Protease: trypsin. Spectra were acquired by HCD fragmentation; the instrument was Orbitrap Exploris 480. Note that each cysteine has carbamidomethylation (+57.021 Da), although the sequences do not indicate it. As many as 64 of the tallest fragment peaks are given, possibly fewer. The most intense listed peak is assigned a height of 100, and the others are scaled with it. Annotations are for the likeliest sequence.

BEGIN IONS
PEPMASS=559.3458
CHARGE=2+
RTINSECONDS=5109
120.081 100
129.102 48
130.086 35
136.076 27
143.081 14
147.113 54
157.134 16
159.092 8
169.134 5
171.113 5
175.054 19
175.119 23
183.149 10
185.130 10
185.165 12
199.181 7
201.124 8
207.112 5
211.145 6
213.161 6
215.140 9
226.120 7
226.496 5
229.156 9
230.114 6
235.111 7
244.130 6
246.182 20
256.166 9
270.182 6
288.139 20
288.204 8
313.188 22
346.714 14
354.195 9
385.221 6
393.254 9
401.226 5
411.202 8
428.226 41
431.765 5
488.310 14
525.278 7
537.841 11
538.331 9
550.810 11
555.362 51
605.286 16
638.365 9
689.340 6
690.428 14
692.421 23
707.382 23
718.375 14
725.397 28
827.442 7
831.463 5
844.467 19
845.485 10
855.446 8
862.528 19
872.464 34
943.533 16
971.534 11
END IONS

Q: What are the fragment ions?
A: 555.362: y5; 692.421: y6; 175.119: y1; 313.188: b3; 862.528: y8; 488.310: y9++; 346.714: y6++; 143.081: b1; 256.166: b2; 538.331: y5-NH3; 288.204: y2; 431.765: y8++

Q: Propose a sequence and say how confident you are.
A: (carb)-VLGIHPGLLR (confidence 0.90)

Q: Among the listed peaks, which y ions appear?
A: y1, y2, y5, y6, y8 and y9.

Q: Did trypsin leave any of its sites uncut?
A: There are none.

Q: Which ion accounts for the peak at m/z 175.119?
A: The signal at m/z 175.119 corresponds to y1, namely the last residue (R), charge 1+.

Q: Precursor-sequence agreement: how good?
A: Computed m/z 559.3457, giving +0.3 ppm error.